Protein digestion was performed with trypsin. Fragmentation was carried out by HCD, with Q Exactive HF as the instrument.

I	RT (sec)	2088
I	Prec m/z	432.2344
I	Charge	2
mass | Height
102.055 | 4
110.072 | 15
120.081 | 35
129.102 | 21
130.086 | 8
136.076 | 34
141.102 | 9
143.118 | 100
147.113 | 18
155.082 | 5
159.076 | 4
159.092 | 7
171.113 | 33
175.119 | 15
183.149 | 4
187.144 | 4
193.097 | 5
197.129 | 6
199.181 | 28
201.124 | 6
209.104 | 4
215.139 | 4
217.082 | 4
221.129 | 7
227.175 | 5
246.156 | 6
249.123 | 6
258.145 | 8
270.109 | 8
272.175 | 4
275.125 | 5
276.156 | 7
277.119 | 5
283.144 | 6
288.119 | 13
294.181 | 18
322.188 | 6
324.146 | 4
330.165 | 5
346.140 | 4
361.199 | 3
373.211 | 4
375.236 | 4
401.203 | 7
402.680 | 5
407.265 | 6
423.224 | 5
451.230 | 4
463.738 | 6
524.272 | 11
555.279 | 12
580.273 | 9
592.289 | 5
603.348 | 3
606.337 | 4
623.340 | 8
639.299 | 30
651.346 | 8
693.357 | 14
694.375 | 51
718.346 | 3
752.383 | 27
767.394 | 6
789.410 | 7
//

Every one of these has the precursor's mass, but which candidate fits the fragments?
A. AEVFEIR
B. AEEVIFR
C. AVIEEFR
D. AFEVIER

Result: C, AVIEEFR.

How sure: almost certain, 98%
Interpreted peaks: [(102.055, "immonium E"), (120.081, "immonium F"), (143.118, "a2"), (171.113, "b2"), (175.119, "y1"), (322.188, "y2"), (451.230, "y3"), (524.272, "b5-H2O"), (580.273, "y4"), (693.357, "y5")]